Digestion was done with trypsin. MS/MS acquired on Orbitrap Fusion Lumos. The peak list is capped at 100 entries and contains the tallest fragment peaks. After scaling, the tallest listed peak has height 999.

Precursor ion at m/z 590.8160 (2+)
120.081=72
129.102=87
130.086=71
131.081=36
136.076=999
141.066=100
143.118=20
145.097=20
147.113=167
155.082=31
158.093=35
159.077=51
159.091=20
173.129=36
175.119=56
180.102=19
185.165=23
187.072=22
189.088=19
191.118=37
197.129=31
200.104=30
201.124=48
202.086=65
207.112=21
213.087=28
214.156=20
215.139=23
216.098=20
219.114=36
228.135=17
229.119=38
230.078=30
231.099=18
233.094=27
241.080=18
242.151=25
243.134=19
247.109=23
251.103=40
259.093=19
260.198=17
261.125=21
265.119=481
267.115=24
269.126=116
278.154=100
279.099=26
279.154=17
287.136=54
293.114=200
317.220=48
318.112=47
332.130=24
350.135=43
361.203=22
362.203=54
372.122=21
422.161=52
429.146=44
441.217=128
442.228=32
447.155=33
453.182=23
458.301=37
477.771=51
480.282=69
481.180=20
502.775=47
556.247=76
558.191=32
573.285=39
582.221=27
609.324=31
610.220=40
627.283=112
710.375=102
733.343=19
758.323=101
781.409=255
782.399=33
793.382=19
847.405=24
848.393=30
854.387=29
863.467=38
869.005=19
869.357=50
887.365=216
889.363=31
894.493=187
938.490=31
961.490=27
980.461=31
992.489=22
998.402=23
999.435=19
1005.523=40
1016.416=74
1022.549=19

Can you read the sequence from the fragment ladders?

Precursor: m/z 590.8160; charge: 2+; neutral mass: 1179.617 Da.

y ions: C-terminus first, starting mass water plus a proton (19.018):
y1 147.113: +128.095 = K
y2 260.198: +113.085 = L/I
y3 317.220: +57.022 = G
y4 480.282: +163.062 = Y
y5 609.324: +129.042 = E
y6 710.375: +101.051 = T
y7 781.409: +71.034 = A
y8 894.493: +113.084 = L/I
y9 1022.549: +128.056 = Q
Difference between MH+ and the last y ion: 158.08 = tentatively A + S, or G + T, order unknown

Reading the b ions from the N-terminus, with a proton (1.007) as the start:
b2 159.077: +158.070 = tentatively A + S, or G + T, order unknown
b3 287.136: +128.059 = Q

These singly charged ions give only part of the sequence: {158.070}QLATEYGLK. Each L may be isoleucine.

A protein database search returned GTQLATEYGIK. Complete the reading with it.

GT weighs 158.069, for the gap of 158.070.
Calculated mass 1179.614 Da; observed 1179.617 Da.

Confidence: 0.99
Annotation:
- imm. Y, 136.08
- y7, 781.41
- y8, 894.49
- y1, 147.11
- b3-H2O, 269.13
- y6, 710.38
- b2-H2O, 141.07
- y1-H2O, 129.10
- y1-NH3, 130.09
- y4, 480.28
- b3, 287.14
- b2, 159.08
- y3, 317.22
- y9-H2O++, 502.78
- internal EYG, 350.14
- y9-NH3, 1005.52
- a2, 131.08
- y5, 609.32
- y9, 1022.55
- y2, 260.20